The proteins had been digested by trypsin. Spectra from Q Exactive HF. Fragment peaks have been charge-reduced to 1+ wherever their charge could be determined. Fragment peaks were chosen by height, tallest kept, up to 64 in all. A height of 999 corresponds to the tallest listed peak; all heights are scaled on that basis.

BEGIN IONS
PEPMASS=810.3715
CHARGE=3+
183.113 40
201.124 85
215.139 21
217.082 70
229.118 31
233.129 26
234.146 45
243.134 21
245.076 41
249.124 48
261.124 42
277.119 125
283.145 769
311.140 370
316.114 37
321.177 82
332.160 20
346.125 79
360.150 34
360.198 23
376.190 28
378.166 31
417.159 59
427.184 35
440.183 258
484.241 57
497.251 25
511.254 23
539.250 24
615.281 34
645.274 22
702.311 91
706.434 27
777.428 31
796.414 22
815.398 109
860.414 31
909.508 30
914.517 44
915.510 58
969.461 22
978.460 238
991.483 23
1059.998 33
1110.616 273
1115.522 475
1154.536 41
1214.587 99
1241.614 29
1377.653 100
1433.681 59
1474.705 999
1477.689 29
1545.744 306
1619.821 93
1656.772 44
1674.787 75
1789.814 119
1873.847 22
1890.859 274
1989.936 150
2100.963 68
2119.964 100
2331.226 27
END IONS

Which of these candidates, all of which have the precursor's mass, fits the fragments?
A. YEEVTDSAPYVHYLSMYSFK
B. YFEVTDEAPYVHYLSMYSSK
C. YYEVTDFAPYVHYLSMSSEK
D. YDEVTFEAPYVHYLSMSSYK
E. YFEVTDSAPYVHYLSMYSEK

YFEVTDEAPYVHYLSMYSSK, option B. Totals of matched b and y ions: 0 for A, 20 for B, 0 for C, 12 for D and 8 for E.

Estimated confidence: confident, 99%
Peaks accounted for: 234.15 [y(2)], 321.18 [y(3)], 484.24 [y(4)], 615.28 [y(5)], 702.31 [y(6)], 815.40 [y(7)], 978.46 [y(8)], 1115.52 [y(9)], 1214.59 [y(10)], 1377.65 [y(11)], 1474.71 [y(12)], 1545.74 [y(13)], 1674.79 [y(14)], 1789.81 [y(15)], 1890.86 [y(16)], 1989.94 [y(17)], 1060.00 [y(18)^2+], 311.14 [b(2)], 440.18 [b(3)], 539.25 [b(4)], 1656.77 [y(14)-H2O], 1873.85 [y(16)-NH3], 2100.96 [y(18)-H2O], 283.15 [a(2)], 511.25 [a(4)], 183.11 [int. VT-H2O], 201.12 [int. VT], 217.08 [int. TD], 229.12 [int. EV], 233.13 [int. PY-CO], 245.08 [int. DE], 249.12 [int. FE-CO], 261.12 [int. PY], 277.12 [int. FE], 316.11 [int. DEA], 332.16 [int. APY], 346.13 [int. TDE], 376.19 [int. FEV], 417.16 [int. TDEA], 497.25 [int. PYVH]